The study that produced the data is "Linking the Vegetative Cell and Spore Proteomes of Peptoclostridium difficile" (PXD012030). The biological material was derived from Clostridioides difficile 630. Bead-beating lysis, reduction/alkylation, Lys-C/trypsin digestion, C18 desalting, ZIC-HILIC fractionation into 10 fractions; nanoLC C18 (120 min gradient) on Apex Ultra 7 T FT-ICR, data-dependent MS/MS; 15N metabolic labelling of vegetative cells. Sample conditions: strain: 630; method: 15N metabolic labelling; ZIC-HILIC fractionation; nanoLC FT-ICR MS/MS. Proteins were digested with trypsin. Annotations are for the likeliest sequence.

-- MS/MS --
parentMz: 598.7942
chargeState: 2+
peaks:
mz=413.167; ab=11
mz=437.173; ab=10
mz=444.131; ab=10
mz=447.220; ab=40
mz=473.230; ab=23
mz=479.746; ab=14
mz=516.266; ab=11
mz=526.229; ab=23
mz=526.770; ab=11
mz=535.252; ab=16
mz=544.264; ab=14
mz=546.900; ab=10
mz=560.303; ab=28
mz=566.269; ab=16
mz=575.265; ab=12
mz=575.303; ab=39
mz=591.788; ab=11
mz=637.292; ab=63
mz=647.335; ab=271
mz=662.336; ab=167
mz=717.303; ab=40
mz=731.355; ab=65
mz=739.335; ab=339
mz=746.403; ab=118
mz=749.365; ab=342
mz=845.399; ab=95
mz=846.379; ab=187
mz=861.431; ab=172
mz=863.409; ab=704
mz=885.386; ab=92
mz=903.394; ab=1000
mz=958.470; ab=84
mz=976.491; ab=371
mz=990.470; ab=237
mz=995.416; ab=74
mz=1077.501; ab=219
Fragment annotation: 575.30 [y5]; 662.34 [y6]; 749.37 [y7]; 863.41 [y8]; 976.49 [y9]; 535.25 [b5]; 731.36 [y7-H2O]; 845.40 [y8-H2O]; 846.38 [y8-NH3]; 479.75 [y9-H2O++]
Best hit: GYINSSAEIDK - near certain, 99%
PTMs: none
Backbone bonds with an ion: 5 of 10
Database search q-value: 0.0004
Protein match: Peroxiredoxin (cotE, Q18BV5)
Residues: 529-539
Protein's organism: Clostridioides difficile
Neutral mass: 1195.574 Da